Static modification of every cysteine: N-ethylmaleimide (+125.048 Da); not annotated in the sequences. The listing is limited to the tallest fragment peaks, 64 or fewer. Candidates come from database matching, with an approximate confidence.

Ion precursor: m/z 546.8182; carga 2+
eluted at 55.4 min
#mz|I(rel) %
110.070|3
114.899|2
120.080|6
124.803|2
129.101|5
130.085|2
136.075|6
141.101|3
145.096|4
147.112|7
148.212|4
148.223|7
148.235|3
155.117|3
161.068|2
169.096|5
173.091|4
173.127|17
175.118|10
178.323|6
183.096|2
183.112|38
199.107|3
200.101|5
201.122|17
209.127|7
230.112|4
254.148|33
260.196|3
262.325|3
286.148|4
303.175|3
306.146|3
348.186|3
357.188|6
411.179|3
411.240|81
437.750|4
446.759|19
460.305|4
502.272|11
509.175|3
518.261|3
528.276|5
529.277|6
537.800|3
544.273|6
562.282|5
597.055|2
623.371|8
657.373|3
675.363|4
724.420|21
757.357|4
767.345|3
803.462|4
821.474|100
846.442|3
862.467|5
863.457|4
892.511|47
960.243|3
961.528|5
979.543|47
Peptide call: LSAPTYSIIK
Estimated probability: 99%
Theoretical neutral mass: 1091.6227 Da; Precursor mass error: -0.7 ppm; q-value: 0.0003; Observed mass: 1091.622 Da; Residues the ladder does not order: Y6-I8
Matched peaks: 821.474: y7; 411.240: y7++; 892.511: y8; 979.543: y9; 183.112: b2-H2O; 254.148: b3-H2O; 724.420: y6; 446.759: y8++; 173.127: a2; 201.122: b2; 623.371: y5; 147.112: y1; 136.075: Imm-Y; 562.282: internal PTYSI; 169.096: internal AP; 961.528: y9-H2O; 129.101: y1-H2O; 803.462: y7-H2O; 437.750: y8-H2O++; 199.107: internal PT; 260.196: y2; 141.101: internal AP-CO; 130.085: y1-NH3

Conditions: The study covers Yarrowia lipolytica and Rhodotorula toruloides. Recorded for this sample: strain: IFO0880; material: cells; method: label-free data-dependent acquisition, Orbitrap Fusion Lumos. The protease used was trypsin. Note that fragmentation was by HCD.